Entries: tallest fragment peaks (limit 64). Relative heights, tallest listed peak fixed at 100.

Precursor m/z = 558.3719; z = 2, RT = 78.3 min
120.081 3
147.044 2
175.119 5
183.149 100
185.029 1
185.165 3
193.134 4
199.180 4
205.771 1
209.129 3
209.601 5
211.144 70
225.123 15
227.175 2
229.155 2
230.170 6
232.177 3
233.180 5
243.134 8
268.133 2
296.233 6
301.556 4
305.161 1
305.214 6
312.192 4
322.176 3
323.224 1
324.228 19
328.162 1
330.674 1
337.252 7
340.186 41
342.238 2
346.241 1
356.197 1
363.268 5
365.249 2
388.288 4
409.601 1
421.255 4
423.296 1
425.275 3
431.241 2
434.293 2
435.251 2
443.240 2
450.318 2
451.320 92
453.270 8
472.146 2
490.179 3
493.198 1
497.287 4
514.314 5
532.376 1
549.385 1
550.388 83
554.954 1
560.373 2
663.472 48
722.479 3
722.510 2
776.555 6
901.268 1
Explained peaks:
ion	m/z
y_1	451.320
y_2	550.388
y_3	663.472
y_4	776.555
b_2	243.134
b_3	340.186
b_4	453.270
y_1-NH3	434.293
y_2-H2O	532.376
b_2-H2O	225.123
b_3-H2O	322.176
a_3	312.192
a_4	425.275
int. LP-CO	183.149
int. II-CO	199.180
int. LP	211.144
int. II	227.175
int. LPI	324.228
int. PIIV	423.296
tag ion	305.214
Match: (ac)-SLPIIVK(tmtpro), 95%
Molecular formula: C47[13C]7H95N9[15N]2O13
Calculated monoisotopic mass: 1114.7286 Da
Intensity explained: 81%
Bonds covered: 5 of 6
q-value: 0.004
Protein match: Ubiquitin-like domain-containing CTD phosphatase 1 (Ublcp1, Q5FWT7)
Location: 2-8
Species: Rattus norvegicus
Measured neutral mass: 1114.729 Da
Residues the ladder does not order: S1-L2

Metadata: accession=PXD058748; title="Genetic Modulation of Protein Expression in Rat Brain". The sample was prepared from Rattus norvegicus. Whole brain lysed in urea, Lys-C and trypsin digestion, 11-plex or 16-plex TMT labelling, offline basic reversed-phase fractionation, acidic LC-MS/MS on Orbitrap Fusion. Enzyme used for proteolysis: trypsin. MS instrument: Orbitrap Fusion | fragmentation: HCD.